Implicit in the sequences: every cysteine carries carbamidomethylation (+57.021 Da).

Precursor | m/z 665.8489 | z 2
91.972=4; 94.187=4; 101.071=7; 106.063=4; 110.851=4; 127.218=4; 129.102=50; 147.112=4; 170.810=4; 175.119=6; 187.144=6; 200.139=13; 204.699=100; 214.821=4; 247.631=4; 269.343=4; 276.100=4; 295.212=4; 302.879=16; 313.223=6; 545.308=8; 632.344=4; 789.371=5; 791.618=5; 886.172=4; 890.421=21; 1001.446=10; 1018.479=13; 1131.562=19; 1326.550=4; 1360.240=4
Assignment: AKLQTEN(+0.98)GELAR
Confidence in the match: probable, 95%
PTMs: deamidation on N7
Formula: C55H95N17O21
Calculated monoisotopic mass: 1329.6888 Da
Intensity explained: 32%
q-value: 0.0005
Measured neutral mass: 1329.683 Da
Order not shown by the fragments: A1-K2, E6-N7, G8-A11
Ion assignments: {"175.119": "y1", "545.308": "y5", "789.371": "y7", "890.421": "y8", "1018.479": "y9", "1131.562": "y10", "200.139": "b2", "313.223": "b3", "1001.446": "y9-17", "295.212": "b3-18", "101.071": "Q immonium"}

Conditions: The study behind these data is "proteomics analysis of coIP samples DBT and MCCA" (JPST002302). Species of origin: Mus musculus. Recorded for this sample: genotype: wild type; treatment: anti-MCCA antibody pull-down. The protein sample was treated with trypsin for digestion. MS instrument: Q Exactive | fragmentation: HCD.